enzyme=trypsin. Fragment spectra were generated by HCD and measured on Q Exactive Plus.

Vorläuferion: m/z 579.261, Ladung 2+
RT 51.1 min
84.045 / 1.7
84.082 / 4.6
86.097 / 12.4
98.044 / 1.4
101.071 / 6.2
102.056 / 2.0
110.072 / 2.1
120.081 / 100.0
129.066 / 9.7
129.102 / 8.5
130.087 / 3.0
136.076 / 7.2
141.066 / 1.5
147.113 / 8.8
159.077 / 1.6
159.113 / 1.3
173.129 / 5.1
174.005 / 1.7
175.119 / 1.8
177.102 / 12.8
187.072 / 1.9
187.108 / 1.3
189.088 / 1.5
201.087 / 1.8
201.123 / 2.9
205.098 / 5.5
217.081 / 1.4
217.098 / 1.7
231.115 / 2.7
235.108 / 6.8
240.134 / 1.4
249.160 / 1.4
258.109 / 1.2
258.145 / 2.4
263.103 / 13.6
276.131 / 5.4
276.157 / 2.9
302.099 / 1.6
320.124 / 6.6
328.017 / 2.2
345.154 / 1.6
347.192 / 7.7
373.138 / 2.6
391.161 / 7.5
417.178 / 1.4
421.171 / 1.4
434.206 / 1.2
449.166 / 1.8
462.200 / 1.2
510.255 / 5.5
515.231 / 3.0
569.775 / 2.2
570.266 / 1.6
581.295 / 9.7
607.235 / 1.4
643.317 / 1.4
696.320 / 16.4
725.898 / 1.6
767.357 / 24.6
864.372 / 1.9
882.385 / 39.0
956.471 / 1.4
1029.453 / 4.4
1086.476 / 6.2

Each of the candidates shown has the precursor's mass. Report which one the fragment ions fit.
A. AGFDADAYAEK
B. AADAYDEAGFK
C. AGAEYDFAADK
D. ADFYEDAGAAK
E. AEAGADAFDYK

Candidate A, AGFDADAYAEK.

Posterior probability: 99%
Ions assigned:
- 84.045: immonium E-H2O
- 84.082: immonium K-NH3
- 101.071: a2
- 102.056: immonium E
- 120.081: immonium F
- 129.066: b2
- 129.102: y1-H2O
- 130.087: y1-NH3
- 136.076: immonium Y
- 147.113: y1
- 159.077: internal DA-CO
- 177.102: internal GF-CO
- 187.072: internal DA
- 201.087: internal AE
- 205.098: internal GF
- 235.108: internal AY
- 258.109: internal ADA
- 258.145: y2-H2O
- 263.103: internal FD
- 276.131: b3
- 276.157: y2
- 302.099: internal DAD
- 320.124: internal GFD
- 347.192: y3
- 373.138: internal DADA
- 391.161: b4
- 421.171: internal ADAY
- 434.206: a5
- 449.166: internal FDAD
- 462.200: b5
- 510.255: y4
- 515.231: y9^2
- 581.295: y5
- 696.320: y6
- 767.357: y7
- 864.372: y8-H2O
- 882.385: y8
- 1029.453: y9
- 1086.476: y10